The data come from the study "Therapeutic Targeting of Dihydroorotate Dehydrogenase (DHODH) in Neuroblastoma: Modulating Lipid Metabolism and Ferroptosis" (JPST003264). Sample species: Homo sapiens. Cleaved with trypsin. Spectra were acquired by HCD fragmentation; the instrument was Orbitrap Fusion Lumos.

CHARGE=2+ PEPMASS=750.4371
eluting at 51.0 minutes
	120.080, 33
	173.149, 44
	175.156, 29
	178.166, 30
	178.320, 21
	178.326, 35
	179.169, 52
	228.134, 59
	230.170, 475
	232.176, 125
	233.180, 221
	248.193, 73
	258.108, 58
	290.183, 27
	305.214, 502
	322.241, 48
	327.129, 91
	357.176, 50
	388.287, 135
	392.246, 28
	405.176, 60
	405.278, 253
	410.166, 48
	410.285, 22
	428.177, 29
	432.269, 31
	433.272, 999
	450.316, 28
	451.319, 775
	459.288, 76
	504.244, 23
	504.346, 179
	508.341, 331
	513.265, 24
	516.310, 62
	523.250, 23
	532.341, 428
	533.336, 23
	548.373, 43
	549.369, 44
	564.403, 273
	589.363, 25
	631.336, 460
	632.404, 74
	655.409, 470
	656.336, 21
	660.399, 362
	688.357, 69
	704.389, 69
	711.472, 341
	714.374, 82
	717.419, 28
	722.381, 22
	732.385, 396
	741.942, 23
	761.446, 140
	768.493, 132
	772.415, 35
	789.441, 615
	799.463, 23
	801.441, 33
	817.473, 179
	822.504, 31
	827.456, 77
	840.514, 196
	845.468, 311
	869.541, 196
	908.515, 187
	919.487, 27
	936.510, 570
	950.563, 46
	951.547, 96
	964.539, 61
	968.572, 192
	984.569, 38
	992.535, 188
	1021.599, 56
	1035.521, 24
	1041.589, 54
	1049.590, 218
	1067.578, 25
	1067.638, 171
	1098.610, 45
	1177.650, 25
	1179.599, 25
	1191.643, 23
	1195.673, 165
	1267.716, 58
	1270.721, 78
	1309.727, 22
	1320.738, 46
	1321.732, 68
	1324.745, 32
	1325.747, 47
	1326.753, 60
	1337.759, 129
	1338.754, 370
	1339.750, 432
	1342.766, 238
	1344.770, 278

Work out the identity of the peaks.
451.319 is y1; 508.341 is y2; 655.409 is y3; 768.493 is y4; 869.541 is y5; 984.569 is y6; 1041.589 is y7; 1098.610 is y8; 459.288 is b2; 516.310 is b3; 631.336 is b4; 732.385 is b5; 845.468 is b6; 992.535 is b7; 714.374 is b5-H2O; 827.456 is b6-H2O; 704.389 is a5; 817.473 is a6; 964.539 is a7; 120.080 is imm F; 305.214 is tag ion

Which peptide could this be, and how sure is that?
{"(+304.21)-PGGDTIFGK(+304.21)": "very strong"}

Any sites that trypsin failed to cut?
The peptide contains none.

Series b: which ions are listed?
b2, b3, b4, b5, b6 and b7.

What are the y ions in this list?
y1, y2, y3, y4, y5, y6, y7 and y8.